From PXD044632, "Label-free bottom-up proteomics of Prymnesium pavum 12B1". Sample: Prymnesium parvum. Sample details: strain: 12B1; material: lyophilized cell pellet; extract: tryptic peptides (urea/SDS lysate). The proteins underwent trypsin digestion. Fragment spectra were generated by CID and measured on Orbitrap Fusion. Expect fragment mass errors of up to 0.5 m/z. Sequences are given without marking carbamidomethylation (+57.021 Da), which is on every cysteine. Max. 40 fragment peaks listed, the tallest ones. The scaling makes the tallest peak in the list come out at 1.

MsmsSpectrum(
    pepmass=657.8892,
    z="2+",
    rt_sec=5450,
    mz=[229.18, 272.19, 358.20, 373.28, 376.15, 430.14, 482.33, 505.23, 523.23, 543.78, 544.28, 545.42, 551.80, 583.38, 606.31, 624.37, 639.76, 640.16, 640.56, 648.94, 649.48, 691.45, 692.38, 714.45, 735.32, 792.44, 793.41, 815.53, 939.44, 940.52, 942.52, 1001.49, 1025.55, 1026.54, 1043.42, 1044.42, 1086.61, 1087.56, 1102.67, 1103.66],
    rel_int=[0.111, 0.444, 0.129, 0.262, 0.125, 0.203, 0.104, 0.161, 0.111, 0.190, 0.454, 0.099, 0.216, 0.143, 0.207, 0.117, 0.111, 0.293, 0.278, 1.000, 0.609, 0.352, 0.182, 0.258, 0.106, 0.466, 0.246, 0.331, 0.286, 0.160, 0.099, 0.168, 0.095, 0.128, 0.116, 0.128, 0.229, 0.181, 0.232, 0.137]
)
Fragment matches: 373.28 y3 +IIK; 714.45 y7; 815.53 y8 +T; 1001.49 y9 +W; 1102.67 y10 +T; 551.80 y10++; 942.52 b9; 482.33 b4-H2O; 583.38 b5-H2O; 648.94 p-H2O++; 1103.66 y10 M+1
Top hit: VLTWTGNAVIIK
Chance of being right: 99%
Mods: none | Mass error: -5.2 ppm | Backbone bonds with an ion: 5 of 11 | Source protein: Uncharacterized protein (AB1Y20_010673, A0AB34IS24) | Taxon: Prymnesium parvum | Neutral mass: 1313.764 Da | Order taken from the database: V1-L2, G6-V9, I10-K12